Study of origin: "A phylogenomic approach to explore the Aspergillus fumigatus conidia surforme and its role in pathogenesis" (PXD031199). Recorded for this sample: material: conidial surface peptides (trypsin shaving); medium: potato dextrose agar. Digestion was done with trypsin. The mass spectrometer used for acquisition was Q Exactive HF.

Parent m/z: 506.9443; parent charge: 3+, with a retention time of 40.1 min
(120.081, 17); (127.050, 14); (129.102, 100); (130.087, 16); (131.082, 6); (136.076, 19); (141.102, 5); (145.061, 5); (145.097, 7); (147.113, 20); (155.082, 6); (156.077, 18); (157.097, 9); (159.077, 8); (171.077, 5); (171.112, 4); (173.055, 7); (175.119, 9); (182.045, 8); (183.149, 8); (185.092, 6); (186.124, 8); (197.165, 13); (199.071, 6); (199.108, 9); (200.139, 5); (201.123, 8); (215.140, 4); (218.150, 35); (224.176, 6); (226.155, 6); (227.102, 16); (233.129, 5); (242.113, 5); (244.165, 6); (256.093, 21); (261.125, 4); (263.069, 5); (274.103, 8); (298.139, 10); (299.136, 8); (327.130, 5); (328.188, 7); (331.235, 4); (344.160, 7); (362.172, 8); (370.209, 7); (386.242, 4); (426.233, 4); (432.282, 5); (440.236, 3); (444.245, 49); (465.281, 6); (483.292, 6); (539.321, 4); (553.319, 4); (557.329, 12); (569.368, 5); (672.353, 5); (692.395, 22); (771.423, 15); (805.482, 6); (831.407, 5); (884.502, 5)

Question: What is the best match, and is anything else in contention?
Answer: GDTAPSGKLPYTIAK - 99%

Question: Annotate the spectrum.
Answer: 147.113 is y1; 218.150 is y2; 331.235 is y3; 432.282 is y4; 692.395 is y6; 805.482 is y7; 539.321 is y10 2+; 173.055 is b2; 274.103 is b3; 129.102 is y1-H2O; 130.087 is y1-NH3; 200.139 is y2-H2O; 201.123 is y2-NH3; 256.093 is b3-H2O; 327.130 is b4-H2O; 145.061 is a2; 242.113 is internal PSG; 344.160 is internal PYT-H2O; 362.172 is internal PYT; 370.209 is internal PSGK; 386.242 is internal SGKL; 483.292 is internal PSGKL; 136.076 is immonium Y

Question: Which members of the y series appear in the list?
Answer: y1, y2, y3, y4, y6, y7 and y10.